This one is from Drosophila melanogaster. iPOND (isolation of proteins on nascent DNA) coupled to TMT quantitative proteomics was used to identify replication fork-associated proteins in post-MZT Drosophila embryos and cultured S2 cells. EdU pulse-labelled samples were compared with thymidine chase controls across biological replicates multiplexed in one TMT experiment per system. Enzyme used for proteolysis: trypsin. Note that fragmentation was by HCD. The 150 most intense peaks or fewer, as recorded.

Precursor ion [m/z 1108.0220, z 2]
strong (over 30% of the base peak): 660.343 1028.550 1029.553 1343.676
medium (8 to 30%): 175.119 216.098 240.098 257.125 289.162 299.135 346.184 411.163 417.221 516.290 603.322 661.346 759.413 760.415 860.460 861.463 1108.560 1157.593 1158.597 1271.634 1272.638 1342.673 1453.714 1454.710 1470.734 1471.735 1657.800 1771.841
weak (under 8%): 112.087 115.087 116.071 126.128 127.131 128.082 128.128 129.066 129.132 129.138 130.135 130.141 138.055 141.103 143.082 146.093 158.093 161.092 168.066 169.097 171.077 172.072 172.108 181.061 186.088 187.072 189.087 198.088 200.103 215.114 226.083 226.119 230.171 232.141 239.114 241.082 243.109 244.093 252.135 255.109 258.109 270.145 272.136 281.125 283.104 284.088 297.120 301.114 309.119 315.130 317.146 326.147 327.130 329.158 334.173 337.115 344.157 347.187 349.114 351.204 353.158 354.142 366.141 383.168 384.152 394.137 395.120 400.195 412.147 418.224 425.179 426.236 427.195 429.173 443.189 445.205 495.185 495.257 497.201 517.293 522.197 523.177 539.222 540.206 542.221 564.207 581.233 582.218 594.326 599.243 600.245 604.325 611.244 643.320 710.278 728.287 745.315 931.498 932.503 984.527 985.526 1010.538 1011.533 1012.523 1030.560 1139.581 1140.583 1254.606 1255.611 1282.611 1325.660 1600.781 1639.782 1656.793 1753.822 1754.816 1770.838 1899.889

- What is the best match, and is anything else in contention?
  TSQQNGEQANEPATVGSVAGGGR
Estimated probability: 99%
Alternative assignments: nothing close

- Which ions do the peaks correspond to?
  175.119 → y1 +R
232.141 → y2 +G
289.162 → y3 +G
346.184 → y4 +G
417.221 → y5 +A
516.290 → y6 +V
603.322 → y7 +S
660.343 → y8 +G
759.413 → y9 +V
860.460 → y10 +T
931.498 → y11 +A
1028.550 → y12 +P
1157.593 → y13 +E
1271.634 → y14 +N
1342.673 → y15 +A
1470.734 → y16 +Q
1656.793 → y18 +GE
1770.838 → y19 +N
189.087 → b2 +TS
317.146 → b3 +Q
445.205 → b4 +Q
745.315 → b7 +NGE
158.093 → y1-NH3
215.114 → y2-NH3
272.136 → y3-NH3
329.158 → y4-NH3
400.195 → y5-NH3
643.320 → y8-NH3
1010.538 → y12-H2O
1011.533 → y12-NH3
1139.581 → y13-H2O
1254.606 → y14-NH3
1453.714 → y16-NH3
1639.782 → y18-NH3
1753.822 → y19-NH3
171.077 → b2-H2O
299.135 → b3-H2O
427.195 → b4-H2O
542.221 → b5-NH3
599.243 → b6-NH3
728.287 → b7-NH3
161.092 → a2
129.066 → internal-AG
141.103 → internal-PA-CO
169.097 → internal-PA
172.072 → internal-NG
172.108 → internal-QA-CO
186.088 → internal-AN
187.072 → internal-GE
198.088 → internal-SQ-H2O
200.103 → internal-QA
216.098 → internal-SQ
226.083 → internal-NE-H2O
240.098 → internal-EQ-H2O
243.109 → internal-QN
244.093 → internal-NE
252.135 → internal-PAT-H2O
257.125 → internal-QQ
258.109 → internal-EQ
270.145 → internal-PAT
283.104 → internal-NGE-H2O
297.120 → internal-GEQ-H2O
301.114 → internal-NGE
315.130 → internal-GEQ
326.147 → internal-SQQ-H2O
344.157 → internal-SQQ
426.236 → internal-PATVG
429.173 → internal-QNGE
443.189 → internal-EQAN
112.087 → imm. R-NH3
126.128 → tag reporter
127.131 → tag reporter
128.128 → tag reporter
129.132 → tag reporter
129.138 → tag reporter
130.135 → tag reporter
130.141 → tag reporter
347.187 → y4 13C
418.224 → y5 13C
517.293 → y6 13C
600.245 → b6-NH3 13C
604.325 → y7 13C
661.346 → y8 13C
760.415 → y9 13C
861.463 → y10 13C
932.503 → y11 13C
1029.553 → y12 13C
1030.560 → y12 13C2
1140.583 → y13-H2O 13C
1158.597 → y13 13C
1255.611 → y14-NH3 13C
1272.638 → y14 13C
1454.710 → y16-NH3 13C
1471.735 → y16 13C
1754.816 → y19-NH3 13C